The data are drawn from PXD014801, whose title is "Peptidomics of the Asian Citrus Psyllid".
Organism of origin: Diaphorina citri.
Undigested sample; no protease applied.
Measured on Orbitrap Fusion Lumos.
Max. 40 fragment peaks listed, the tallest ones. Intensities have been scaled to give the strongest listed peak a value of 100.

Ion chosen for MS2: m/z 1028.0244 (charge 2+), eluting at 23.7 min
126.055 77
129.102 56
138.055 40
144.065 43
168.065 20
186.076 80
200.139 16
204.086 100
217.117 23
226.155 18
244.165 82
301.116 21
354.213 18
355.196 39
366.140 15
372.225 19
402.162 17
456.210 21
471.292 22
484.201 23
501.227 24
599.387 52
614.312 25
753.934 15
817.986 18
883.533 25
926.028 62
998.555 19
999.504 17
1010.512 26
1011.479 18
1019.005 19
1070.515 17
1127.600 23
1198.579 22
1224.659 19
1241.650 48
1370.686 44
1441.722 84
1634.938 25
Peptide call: VTEGNIAENEDNAVKVQPK
Estimated probability: 99%
Alternative assignments: n/a
Molecular formula: C86H143N25O33 | Protein's organism: Diaphorina citri
Annotated peaks: 244.165 -> y2, 372.225 -> y3, 471.292 -> y4, 599.387 -> y5, 883.533 -> y8, 998.555 -> y9, 1127.600 -> y10, 1241.650 -> y11, 1370.686 -> y12, 1441.722 -> y13, 501.227 -> b5, 614.312 -> b6, 129.102 -> y1-H2O, 226.155 -> y2-H2O, 354.213 -> y3-H2O, 355.196 -> y3-NH3, 484.201 -> b5-NH3, 1019.005 -> p-H2O++, 301.116 -> int EGN, 402.162 -> int TEGN